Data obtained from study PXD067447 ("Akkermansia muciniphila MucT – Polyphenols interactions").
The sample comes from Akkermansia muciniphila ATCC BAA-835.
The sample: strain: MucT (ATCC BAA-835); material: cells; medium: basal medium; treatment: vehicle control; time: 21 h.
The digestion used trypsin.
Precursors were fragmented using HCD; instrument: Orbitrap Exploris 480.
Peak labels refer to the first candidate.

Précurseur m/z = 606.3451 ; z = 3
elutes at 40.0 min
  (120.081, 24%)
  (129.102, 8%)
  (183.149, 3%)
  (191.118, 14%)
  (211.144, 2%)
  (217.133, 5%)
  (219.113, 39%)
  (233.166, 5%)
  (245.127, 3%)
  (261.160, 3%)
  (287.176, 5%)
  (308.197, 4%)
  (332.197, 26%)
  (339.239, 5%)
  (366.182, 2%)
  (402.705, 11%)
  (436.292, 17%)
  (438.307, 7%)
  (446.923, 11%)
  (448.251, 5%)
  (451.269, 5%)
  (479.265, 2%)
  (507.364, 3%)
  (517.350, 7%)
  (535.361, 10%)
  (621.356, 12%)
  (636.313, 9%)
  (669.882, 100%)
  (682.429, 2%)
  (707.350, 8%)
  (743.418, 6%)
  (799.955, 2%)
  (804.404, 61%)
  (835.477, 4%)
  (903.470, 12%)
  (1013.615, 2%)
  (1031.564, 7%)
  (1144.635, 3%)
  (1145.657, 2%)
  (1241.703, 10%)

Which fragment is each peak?
y13 2+ at 669.882, y8 at 804.404, b2 at 219.113, b3 at 332.197, Imm-F at 120.081, int(PPLK) at 436.292, a2 at 191.118, y9 at 903.470, y12 2+ at 621.356, y8 2+ at 402.705, int(PPLKV) at 535.361, y12 at 1241.703, y6 at 636.313, y7 at 707.350, int(PLKV) at 438.307, y10 at 1031.564, y14 2+ at 743.418, y4 at 448.251, int(LF-CO) at 233.166, a4 at 451.269, int(PLK) at 339.239, int(PPL) at 308.197, y16 2+ at 835.477, y2-NH3 at 245.127, int(PL-CO) at 183.149, int(LF) at 261.160, y15 2+ at 799.955, b9 at 1013.615, b4 at 479.265, int(PL) at 211.144

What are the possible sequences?
FALFPPLKVPAGMSVSR
Chance of being right: 99%
Other possibilities: none close

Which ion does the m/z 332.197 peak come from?
m/z 332.197: b3, the first 3 residues (FAL), charge 1+.

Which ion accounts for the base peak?
m/z 669.882 is identified as y13 2+, representing the last 13 residues (PPLKVPAGMSVSR), charge 2+.

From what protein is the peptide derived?
Molecular chaperone (Amuc_1789, B2UMQ1), residues 81 to 97.

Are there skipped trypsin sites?
missed=1; after K8.